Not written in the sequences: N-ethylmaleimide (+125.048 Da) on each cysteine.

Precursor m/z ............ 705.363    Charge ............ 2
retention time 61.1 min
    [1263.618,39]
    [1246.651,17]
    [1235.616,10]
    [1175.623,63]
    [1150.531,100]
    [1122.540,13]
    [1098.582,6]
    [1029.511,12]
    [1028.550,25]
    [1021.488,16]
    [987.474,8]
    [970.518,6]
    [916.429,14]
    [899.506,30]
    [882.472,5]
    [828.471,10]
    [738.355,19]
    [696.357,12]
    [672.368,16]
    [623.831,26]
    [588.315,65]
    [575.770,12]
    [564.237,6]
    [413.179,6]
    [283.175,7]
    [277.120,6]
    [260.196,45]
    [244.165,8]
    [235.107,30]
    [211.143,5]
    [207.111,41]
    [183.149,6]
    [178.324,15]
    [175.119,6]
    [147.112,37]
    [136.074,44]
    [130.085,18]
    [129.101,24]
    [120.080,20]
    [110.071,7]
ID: YAFEARPWELK - 0.99
Modified residues: none
Calculated mass: 1408.7139 Da
Intensity explained: 88%
Bonds covered: 9 of 10
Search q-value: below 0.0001
Precursor neutral mass: 1408.711 Da
Residues the ladder does not order: P7-W8
Identified fragments:
y1 +K	147.112
y2 +L	260.196
y5 +PWE	672.368
y6 +R	828.471
y7 +A	899.506
y8 +E	1028.550
y9 +F	1175.623
y9^2	588.315
y10 +A	1246.651
y10^2	623.831
b2 +YA	235.107
b6	738.355
b8 +PW	1021.488
b9 +E	1150.531
b9^2	575.770
b10 +L	1263.618
y1-H2O	129.101
y1-NH3	130.085
y7-NH3	882.472
b5-H2O	564.237
a2	207.111
a9	1122.540
a10	1235.616
precursor-H2O^2	696.357
int. FE	277.120
int. PWE	413.179
imm(F)	120.080
imm(Y)	136.074

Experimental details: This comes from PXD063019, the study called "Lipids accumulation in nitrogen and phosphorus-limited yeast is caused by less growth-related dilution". Species listed for the study: Yarrowia lipolytica and Rhodotorula toruloides. Sample conditions: strain: IFO0880; material: cells; method: label-free data-dependent acquisition, Orbitrap Fusion Lumos. The digesting enzyme was trypsin. Dissociation method: HCD.